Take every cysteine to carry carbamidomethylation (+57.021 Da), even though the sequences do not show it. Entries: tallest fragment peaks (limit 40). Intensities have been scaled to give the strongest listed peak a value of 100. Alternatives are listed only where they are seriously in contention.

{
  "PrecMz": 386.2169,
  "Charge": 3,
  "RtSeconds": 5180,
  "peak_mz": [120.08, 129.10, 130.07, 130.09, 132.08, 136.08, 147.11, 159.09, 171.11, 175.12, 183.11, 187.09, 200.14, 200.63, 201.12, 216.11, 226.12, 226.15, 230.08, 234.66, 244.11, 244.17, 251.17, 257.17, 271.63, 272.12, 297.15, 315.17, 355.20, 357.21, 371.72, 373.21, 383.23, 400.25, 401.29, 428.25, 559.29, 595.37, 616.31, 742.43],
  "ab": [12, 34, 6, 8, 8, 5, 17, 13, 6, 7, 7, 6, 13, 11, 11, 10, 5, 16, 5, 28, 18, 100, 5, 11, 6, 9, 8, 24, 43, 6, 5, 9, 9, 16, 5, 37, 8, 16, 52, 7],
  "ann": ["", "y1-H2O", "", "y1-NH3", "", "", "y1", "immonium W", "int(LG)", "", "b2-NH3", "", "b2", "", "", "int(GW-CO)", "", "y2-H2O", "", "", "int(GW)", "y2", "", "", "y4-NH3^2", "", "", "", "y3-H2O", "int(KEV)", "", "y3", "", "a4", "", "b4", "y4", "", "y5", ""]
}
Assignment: AKEVLGWEPK
Estimated probability: 99%
Other candidates: none in contention
PTMs: none; Chemical formula: C54H85N13O15; Explained intensity: 67%; Order taken from the database: A1-K2, E3-V4

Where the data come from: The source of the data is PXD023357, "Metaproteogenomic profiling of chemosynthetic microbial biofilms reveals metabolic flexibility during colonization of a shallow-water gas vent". Conditions of this sample: organism: microbial mat metagenome (Epsilon- and Gammaproteobacteria); material: filamentous microbial biofilm; setting: shallow-water marine gas vent, about 3 m depth; extract: total protein, Laemmli buffer and urea, in-gel trypsin digest; method: label-free nanoLC-MS/MS, C18, Q Exactive HF, data-dependent acquisition. The protein sample was treated with trypsin for digestion.